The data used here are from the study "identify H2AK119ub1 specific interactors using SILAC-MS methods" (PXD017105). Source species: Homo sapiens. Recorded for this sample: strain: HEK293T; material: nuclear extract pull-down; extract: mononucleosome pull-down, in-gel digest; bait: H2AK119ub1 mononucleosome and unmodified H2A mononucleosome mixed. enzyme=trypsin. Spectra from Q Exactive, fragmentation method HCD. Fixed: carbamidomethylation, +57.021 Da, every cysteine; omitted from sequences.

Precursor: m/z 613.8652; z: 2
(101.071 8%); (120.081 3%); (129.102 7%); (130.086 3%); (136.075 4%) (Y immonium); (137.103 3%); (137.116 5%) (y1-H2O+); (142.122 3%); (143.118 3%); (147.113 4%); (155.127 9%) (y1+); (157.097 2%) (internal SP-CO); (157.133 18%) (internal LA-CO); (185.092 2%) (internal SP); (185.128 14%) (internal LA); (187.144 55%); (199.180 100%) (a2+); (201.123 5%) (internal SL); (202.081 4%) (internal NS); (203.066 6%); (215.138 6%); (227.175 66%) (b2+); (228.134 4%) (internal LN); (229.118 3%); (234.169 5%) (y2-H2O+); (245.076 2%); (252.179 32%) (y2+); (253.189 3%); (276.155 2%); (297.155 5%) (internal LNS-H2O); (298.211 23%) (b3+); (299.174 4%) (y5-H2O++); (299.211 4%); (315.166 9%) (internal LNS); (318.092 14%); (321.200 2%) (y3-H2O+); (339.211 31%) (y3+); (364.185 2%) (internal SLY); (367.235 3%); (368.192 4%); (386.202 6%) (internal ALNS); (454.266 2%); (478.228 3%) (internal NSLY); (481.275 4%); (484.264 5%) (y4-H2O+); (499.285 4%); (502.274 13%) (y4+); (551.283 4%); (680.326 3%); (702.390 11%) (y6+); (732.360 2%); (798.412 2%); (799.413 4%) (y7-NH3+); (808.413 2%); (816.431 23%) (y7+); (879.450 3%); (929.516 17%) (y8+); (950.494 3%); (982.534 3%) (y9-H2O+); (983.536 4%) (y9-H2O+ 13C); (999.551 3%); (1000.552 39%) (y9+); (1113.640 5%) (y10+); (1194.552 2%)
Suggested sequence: LLALNSLYSPK[Label:13C(6)15N(2)] [99%]
Molecular formula: C51[13C]6H95N11[15N]2O16 | Precursor mass error: -0.3 ppm | Bond coverage: 9 of 10 | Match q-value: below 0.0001 | Protein match: DNA-dependent protein kinase catalytic subunit (PRKDC, P78527) | Location: 2539-2549 | Neutral mass: 1225.716 Da